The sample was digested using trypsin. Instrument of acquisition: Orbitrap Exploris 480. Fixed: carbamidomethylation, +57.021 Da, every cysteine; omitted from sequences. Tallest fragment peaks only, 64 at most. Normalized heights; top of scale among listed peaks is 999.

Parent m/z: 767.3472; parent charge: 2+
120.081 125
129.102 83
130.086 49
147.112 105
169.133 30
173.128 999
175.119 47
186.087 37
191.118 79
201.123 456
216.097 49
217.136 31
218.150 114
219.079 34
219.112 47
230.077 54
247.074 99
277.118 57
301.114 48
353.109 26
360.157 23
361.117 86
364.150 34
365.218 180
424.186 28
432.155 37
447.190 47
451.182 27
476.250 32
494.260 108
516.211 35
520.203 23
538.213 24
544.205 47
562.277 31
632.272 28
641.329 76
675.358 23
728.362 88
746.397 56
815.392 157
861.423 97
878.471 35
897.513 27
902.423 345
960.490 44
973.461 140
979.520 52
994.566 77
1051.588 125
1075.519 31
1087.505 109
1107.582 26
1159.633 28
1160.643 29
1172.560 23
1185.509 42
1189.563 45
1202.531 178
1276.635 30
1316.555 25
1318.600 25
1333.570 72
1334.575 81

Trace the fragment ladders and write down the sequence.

Precursor m/z = 767.3472, charge = 2+, neutral mass = 1532.680 Da.

y series, reading in from the C-terminus, initial value water plus a proton (19.018):
y1 147.112: +128.094 = K
y2 218.150: +71.038 = A
y3 365.218: +147.068 = F
y4 494.260: +129.042 = E
y5 641.329: +147.069 = F
y6 728.362: +87.033 = S
y7 815.392: +87.030 = S
y8 902.423: +87.031 = S
y9 973.461: +71.038 = A
y10 1087.505: +114.044 = N
y11 1202.531: +115.026 = D
y12 1333.570: +131.039 = M
Difference between MH+ and the last y ion: 200.12 = possibly L/I + S, or T + V

Starting from a proton (1.007), the b series reads from the N-terminus:
b2 201.123: +200.116 = possibly L/I + S, or T + V
b4 447.190: +246.067 = possibly D + M
b6 632.272: +185.082 = possibly A + N, or G + Q
b? 1316.555: +684.283 = a gap (residues unknown)
Subtract the last b ion from the whole peptide (MH+, less water): 199.12 = possibly A + K

What the steps support is <200.116>MDNASSSFEFAK; they leave the rest open.

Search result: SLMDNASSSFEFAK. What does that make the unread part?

- SL: calculated 200.116, observed 200.116
Its calculated mass is 1532.682 Da, and the precursor gives 1532.680.

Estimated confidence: very strong
Ion assignments:
120.081 imm. F
129.102 y1-H2O
130.086 y1-NH3
147.112 y1
173.128 a2
186.087 int. NA
191.118 int. FA-CO
201.123 b2
218.150 y2
219.079 int. MD-CO
219.112 int. FA
230.077 int. DN
247.074 int. MD
277.118 int. FE
301.114 int. DNA
360.157 int. LMD
361.117 int. MDN
364.150 int. SFE
365.218 y3
424.186 int. FEF
432.155 int. MDNA
447.190 b4
451.182 int. SSFE
476.250 y4-H2O
494.260 y4
544.205 b5-NH3
632.272 b6
641.329 y5
728.362 y6
815.392 y7
902.423 y8
973.461 y9
1087.505 y10
1185.509 y11-NH3
1202.531 y11
1316.555 b12
1333.570 y12
1334.575 y12 isotope